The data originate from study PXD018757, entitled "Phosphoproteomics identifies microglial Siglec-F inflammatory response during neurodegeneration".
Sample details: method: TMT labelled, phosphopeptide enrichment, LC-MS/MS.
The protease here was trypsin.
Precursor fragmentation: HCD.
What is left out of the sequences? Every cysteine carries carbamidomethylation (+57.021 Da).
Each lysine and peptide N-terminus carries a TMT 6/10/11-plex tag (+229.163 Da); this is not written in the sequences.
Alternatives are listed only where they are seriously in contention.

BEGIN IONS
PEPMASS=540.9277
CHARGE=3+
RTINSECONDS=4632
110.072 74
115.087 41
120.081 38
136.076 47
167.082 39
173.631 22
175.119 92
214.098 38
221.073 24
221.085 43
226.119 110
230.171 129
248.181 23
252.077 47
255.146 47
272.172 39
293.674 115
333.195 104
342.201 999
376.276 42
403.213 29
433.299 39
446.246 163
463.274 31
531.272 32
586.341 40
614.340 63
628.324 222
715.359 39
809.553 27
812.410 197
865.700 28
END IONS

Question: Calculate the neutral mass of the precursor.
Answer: A neutral mass of 1619.761 Da follows from (m/z − 1.00728) × 3.

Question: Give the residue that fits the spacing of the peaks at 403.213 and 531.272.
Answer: It works out to 128.059, which fits glutamine (Q) (residue mass 128.059).

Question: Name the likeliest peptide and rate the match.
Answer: TDVS(+79.97)PPSPQMPR 0.99

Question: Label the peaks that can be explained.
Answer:
628.324 → y5
812.410 → y7
446.246 → b2
230.171 → intact tag
175.119 → y1
614.340 → b4-H3PO4
255.146 → y2-NH3
715.359 → y6
272.172 → y2
531.272 → y4
403.213 → y3

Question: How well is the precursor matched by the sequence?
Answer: Using the theoretical m/z of 540.9267, one obtains an error of +1.9 ppm.